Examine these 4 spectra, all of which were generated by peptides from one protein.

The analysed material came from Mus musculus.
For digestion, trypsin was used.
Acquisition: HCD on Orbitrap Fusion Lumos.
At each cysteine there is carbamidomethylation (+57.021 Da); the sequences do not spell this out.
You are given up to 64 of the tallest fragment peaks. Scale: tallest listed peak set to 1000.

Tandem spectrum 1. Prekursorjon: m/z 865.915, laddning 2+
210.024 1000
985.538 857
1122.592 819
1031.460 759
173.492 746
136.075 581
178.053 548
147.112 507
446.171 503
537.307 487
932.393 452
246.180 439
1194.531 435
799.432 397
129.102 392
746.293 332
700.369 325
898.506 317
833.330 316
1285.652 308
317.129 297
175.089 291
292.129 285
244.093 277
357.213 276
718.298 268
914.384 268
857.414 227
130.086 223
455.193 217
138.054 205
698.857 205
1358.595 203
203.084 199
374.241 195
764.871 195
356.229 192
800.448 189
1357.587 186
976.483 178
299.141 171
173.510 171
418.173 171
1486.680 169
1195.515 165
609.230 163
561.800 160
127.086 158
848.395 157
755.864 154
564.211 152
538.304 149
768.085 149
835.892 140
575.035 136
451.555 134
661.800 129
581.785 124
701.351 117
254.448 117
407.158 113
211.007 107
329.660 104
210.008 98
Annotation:
mz,ion
129.102,y1-H2O
130.086,y1-NH3
136.075,Imm-Y
147.112,y1
175.089,a2
203.084,b2
244.093,internal NE
246.180,y2
292.129,internal YQ
317.129,b3
356.229,y3-H2O
357.213,y3-NH3
374.241,y3
407.158,internal NEY
418.173,a4
446.171,b4
455.193,internal YYQ
537.307,y4
561.800,y9^2
609.230,b5
698.857,y11-H2O^2
700.369,y5
718.298,a6
746.293,b6
755.864,y12-H2O^2
764.871,y12^2
799.432,y6
833.330,b7
857.414,p-NH3^2
898.506,y7
914.384,b8-H2O
932.393,b8
985.538,y8
1031.460,b9
1122.592,y9
1194.531,b10
1285.652,y10
1357.587,b11
1358.595,b11+i
Candidate sequences: {"AMNEYHSVVYYQVK": "99%"}

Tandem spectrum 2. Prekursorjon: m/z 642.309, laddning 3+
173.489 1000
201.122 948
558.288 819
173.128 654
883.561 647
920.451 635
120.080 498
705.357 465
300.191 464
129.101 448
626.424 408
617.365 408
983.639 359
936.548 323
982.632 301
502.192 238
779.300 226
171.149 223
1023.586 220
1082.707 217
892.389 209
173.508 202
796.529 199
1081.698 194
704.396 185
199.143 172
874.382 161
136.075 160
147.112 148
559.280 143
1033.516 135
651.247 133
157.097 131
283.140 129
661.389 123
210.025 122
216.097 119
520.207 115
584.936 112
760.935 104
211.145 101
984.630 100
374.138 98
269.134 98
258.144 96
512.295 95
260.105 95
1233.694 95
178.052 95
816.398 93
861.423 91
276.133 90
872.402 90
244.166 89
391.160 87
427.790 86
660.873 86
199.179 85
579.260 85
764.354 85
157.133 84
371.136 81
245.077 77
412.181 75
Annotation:
mz,ion
120.080,Imm-F
129.101,y1-H2O
147.112,y1
245.077,b2
258.144,y2-H2O
283.140,internal PNA
374.138,b3-H2O
391.160,internal DFQ
412.181,internal PNAE
502.192,b4-H2O
520.207,b4
558.288,y5
651.247,b5
705.357,y6
779.300,b6
816.398,y7-NH3
874.382,b7-H2O
892.389,b7
920.451,y8
1033.516,y9
Candidate sequences: {"EDFQMQLLSQFPNAEK": "99%"}
Looks chimeric with: TVVVSGLPVGLLK (2+), giving b2 201.122, b3 300.191, y6 626.424, y8 796.529, y9 883.561, y10 982.632, y11 1081.698

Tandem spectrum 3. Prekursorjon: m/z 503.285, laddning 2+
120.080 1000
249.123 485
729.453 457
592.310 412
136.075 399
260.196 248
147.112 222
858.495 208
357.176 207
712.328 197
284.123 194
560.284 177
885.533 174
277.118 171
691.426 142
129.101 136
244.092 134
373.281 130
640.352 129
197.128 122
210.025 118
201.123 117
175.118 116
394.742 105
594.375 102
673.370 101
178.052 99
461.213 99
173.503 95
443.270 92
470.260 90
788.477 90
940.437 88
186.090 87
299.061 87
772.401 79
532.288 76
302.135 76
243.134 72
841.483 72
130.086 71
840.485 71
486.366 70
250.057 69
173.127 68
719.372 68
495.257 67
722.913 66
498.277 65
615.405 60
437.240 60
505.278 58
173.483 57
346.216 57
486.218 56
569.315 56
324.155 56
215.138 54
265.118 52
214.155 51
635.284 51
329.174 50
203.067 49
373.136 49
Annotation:
mz,ion
120.080,Imm-F
129.101,y1-H2O
130.086,y1-NH3
147.112,y1
249.123,a2
260.196,y2
277.118,b2
357.176,internal NEI
373.136,internal ENE
373.281,y3
470.260,internal NEII
486.218,internal ENEI
486.366,y4
615.405,y5
729.453,y6
840.485,y7-H2O
841.483,y7-H2O+i
858.495,y7
Candidate sequences: {"FENEIILK": "99%"}

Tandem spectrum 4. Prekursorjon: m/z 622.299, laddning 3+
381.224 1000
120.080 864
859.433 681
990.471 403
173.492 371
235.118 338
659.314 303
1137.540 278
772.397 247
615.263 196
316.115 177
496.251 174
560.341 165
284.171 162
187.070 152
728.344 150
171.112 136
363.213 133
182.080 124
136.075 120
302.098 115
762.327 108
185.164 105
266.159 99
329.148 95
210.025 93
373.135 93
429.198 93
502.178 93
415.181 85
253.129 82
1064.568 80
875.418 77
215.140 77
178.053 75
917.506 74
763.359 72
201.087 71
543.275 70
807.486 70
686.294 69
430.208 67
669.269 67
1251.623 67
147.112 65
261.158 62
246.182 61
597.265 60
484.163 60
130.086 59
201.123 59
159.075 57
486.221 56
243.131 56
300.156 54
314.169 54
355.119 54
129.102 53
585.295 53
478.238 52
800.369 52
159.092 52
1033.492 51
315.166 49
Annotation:
mz,ion
120.080,Imm-F
129.102,y1-H2O
130.086,y1-NH3
136.075,Imm-Y
147.112,y1
159.075,internal GE-CO
171.112,b2
187.070,internal GE
201.087,internal AE
201.123,internal SL
215.140,internal EL-CO
235.118,internal PH
243.131,internal EL
261.158,internal LF
266.159,y2-H2O
284.171,y2
300.156,b3
302.098,internal GED
314.169,internal AEL
316.115,internal EDA
363.213,y3-H2O
373.135,internal GEDA
381.224,y3
415.181,b4
429.198,internal DAEL
478.238,y4-H2O
486.221,b5
496.251,y4
615.263,b6
659.314,y5
728.344,b7
772.397,y6
859.433,y7
875.418,b8
990.471,y8
1137.540,y9
Candidate sequences: {"IGEDAELFMSLYDPHK": "99%"}

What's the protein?
Dedicator of cytokinesis protein 2 (Dock2, Q8C3J5).